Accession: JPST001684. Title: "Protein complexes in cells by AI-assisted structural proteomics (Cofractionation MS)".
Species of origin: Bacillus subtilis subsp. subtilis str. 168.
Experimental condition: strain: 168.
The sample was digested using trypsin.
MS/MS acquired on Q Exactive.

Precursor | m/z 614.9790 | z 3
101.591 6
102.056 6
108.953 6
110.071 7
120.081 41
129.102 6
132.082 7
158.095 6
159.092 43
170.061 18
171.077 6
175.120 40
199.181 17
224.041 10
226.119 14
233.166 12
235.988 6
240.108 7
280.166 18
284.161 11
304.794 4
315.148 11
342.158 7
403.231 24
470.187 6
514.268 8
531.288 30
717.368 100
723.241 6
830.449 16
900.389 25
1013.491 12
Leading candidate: LPDQESTELIWQIDR
Probability: 0.90
Formula: C81H127N21O28
Calculated monoisotopic mass: 1841.9159 Da
Error: -0.4 ppm
Bond coverage: 6 of 14
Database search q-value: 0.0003
From protein: RsbT co-antagonist protein RsbRA (rsbRA, P42409)
Location: 104-118
Observed mass: 1841.915 Da
Order taken from the database: L1-E8, I13-D14
Explained peaks: 102.056 is imm E; 158.095 is y1-NH3; 159.092 is imm W; 175.120 is y1; 403.231 is y3; 470.187 is internal PDQE; 514.268 is y4-NH3; 531.288 is y4; 717.368 is y5; 830.449 is y6; 900.389 is b8; 1013.491 is b9